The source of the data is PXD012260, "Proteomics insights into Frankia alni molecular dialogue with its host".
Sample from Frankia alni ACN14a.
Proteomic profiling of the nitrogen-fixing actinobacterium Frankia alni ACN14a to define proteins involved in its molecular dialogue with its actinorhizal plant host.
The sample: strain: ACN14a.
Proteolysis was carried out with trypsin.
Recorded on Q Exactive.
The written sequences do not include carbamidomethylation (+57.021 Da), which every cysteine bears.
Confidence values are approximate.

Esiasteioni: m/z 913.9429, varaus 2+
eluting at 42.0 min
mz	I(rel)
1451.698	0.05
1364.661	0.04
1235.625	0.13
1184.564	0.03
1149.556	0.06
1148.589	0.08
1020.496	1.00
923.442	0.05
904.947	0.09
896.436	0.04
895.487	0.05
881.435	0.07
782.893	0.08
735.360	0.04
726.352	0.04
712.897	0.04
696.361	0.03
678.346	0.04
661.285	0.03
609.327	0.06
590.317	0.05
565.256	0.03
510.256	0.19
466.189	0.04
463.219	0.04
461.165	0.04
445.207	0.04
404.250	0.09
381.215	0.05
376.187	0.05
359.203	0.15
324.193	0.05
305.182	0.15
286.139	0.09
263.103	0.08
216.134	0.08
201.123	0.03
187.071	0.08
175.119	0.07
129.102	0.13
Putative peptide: FDLSESKPSTGLVMCR
Confidence: confident
Modified residues: only the fixed ones | Molecular formula: C77H127N21O26S2 | Monoisotopic mass: 1825.8703 Da | Share of listed intensity explained: 59% | Cleavages seen: 12 of 15 | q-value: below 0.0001 | Protein match: Transport associated protein (FRAAL6074, Q0RCX6) | Organism: Frankia alni | Neutral mass: 1825.871 Da
Peak identities: y1 (175.119); LS internal (201.123); SK internal (216.134); b2 (263.103); PST internal (286.139); b3 (376.187); b4-H2O (445.207); b4 (463.219); y3 (466.189); y4 (565.256); b6-H2O (661.285); y5 (678.346); y13^2 (726.352); y6 (735.360); y14^2 (782.893); y8 (923.442); y9 (1020.496); y10 (1148.589); y11 (1235.625); y12 (1364.661); y13 (1451.698)